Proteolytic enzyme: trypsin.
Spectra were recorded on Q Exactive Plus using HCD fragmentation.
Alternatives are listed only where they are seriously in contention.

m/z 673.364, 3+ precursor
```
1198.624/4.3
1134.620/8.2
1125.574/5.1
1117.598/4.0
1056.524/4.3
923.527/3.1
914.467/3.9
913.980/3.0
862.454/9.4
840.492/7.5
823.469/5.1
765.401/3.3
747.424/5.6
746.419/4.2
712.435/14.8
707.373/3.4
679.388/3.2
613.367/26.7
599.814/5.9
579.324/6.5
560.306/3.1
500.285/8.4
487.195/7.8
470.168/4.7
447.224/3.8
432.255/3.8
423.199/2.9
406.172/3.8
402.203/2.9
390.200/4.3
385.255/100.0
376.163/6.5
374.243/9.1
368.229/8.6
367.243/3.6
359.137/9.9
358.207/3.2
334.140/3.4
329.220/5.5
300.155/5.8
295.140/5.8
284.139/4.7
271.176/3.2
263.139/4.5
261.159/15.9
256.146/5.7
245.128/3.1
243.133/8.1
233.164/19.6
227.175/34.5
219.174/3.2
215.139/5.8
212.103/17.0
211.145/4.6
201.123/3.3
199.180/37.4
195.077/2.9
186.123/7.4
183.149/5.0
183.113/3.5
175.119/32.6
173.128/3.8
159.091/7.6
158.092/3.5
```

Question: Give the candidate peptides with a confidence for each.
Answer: ILFLEGFPNM[Oxidation]QVLDPLR
Est. probability: 98%

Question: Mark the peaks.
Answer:
  175.119 y1
  385.255 y3
  500.285 y4
  613.367 y5
  712.435 y6
  840.492 y7
  1198.624 y10
  599.814 y10²⁺
  227.175 b2
  374.243 b3
  158.092 y1-NH3
  271.176 y2-NH3
  367.243 y3-H2O
  368.229 y3-NH3
  823.469 y7-NH3
  923.527 y8-CH4SO
  1134.620 y10-CH4SO
  199.180 a2
  183.149 int PL-CO
  211.145 int PL
  212.103 int PN
  215.139 int LE-CO
  233.164 int LF-CO
  243.133 int LE
  245.128 int FP
  261.159 int LF
  300.155 int LEG
  334.140 int EGF
  359.137 int PNM[Oxidation]
  390.200 int FLE
  447.224 int FLEG
  487.195 int PNM[Oxidation]Q

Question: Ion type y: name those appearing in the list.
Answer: y1, y3, y4, y5, y6, y7 and y10.

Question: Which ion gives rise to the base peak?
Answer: The peak at m/z 385.255 belongs to y3, i.e. the last 3 residues (PLR), charge 1+.